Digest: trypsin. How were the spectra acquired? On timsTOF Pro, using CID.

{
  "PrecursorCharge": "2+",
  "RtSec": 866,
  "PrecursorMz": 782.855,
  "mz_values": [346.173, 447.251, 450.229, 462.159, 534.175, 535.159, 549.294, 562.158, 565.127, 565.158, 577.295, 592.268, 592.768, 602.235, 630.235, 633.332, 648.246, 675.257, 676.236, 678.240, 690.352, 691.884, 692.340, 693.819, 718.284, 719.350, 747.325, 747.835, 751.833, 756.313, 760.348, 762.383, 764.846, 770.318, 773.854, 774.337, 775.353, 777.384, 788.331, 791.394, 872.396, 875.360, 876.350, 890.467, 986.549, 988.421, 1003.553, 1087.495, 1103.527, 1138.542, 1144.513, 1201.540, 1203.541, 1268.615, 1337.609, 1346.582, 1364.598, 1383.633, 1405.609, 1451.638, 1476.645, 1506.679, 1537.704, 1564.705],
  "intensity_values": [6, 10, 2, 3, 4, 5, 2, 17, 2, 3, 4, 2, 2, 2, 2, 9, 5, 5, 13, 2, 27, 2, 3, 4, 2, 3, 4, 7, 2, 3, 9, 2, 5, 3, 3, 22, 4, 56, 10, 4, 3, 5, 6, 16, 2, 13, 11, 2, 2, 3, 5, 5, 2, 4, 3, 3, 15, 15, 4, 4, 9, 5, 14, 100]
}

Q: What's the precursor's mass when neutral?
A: Neutral mass = 2 × (m/z − 1.00728) = 1563.695 Da.

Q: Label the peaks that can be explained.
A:
mz,ion
774.337,y6
988.421,y8
1087.495,y9
1144.513,y10
1201.540,y11
1364.598,y12
1451.638,y13
577.295,b6
791.394,b8
1268.615,b12
1383.633,b13
756.313,y6-H2O
592.268,y11-H2O++
592.768,y11-NH3++
1346.582,y12-H2O
346.173,b3-H2O
1103.527,b11-H2O
773.854,p-H2O++

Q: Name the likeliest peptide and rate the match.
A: LSYGGVDVSDKFDY, 0.99

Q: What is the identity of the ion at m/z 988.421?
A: It is y8 at m/z 988.421: the last 8 residues (DVSDKFDY), charge 1+.

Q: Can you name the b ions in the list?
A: b6, b8, b12 and b13.